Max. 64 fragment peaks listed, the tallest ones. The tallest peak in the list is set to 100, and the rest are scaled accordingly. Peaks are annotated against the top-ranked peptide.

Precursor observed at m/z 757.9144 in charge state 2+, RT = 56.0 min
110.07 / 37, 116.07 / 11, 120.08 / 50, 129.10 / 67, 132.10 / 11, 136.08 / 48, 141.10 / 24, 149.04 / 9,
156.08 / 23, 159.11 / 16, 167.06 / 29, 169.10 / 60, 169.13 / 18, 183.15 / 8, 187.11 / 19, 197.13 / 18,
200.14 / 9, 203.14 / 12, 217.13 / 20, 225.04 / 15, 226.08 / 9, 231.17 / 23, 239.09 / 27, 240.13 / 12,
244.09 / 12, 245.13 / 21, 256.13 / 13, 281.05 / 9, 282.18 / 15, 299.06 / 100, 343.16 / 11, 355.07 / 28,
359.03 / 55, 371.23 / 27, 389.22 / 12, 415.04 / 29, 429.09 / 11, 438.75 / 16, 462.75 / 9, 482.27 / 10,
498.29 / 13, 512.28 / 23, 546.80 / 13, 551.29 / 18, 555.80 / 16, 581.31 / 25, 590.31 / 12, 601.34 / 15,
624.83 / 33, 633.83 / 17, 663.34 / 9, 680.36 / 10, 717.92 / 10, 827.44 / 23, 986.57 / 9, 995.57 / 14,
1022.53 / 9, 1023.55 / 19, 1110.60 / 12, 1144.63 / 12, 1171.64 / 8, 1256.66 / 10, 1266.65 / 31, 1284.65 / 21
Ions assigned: 132.10 y1 +L | 231.17 y2 +V | 1171.64 y11 | 245.13 b2 +FP | 601.34 b5 +VTR | 827.44 b7 +PE | 462.75 b8^2 +P | 1023.55 b9 +V | 512.28 b9^2 | 1110.60 b10 +S | 555.80 b10^2 | 1284.65 b12 +SS | 546.80 b10-H2O^2 | 590.31 b11-H2O^2 | 1266.65 b12-H2O | 633.83 b12-H2O^2 | 217.13 a2 | 995.57 a9 | 1256.66 a12 | 120.08 imm. F
Candidate sequences:
1. FPVTRPEPVSSSVL (confident, 99%)
Mods: none | Chemical formula: C69H111N17O21 | Precursor mass error: +0.1 ppm | Explained intensity: 28% | Bonds covered: 9 of 13 | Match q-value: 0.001 | Protein: Uncharacterized protein (HERILL_LOCUS12711, A0A7R8YYK9) | Protein positions: 326-339 | Order taken from the database: F1-P2, T4-R5, P6-E7

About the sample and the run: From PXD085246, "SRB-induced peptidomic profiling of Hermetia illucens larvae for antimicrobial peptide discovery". Material from Hermetia illucens was analysed. The study looks for antimicrobial peptides that black soldier fly larvae make when challenged with the sulfate-reducing bacterium Desulfovibrio vulgaris. Fifth-instar larvae injected with D. vulgaris were compared with untreated control larvae by peptidomics, and upregulated peptides were screened as antimicrobial candidates. Experimental condition: material: whole larvae; time: fifth-instar larvae, 24 h after challenge; treatment: untreated control; extract: 8 M urea lysate, ultrafiltration filtrate (peptides). No enzymatic digestion preceded the measurement of these peptides. Measured on Q Exactive HF-X (HCD).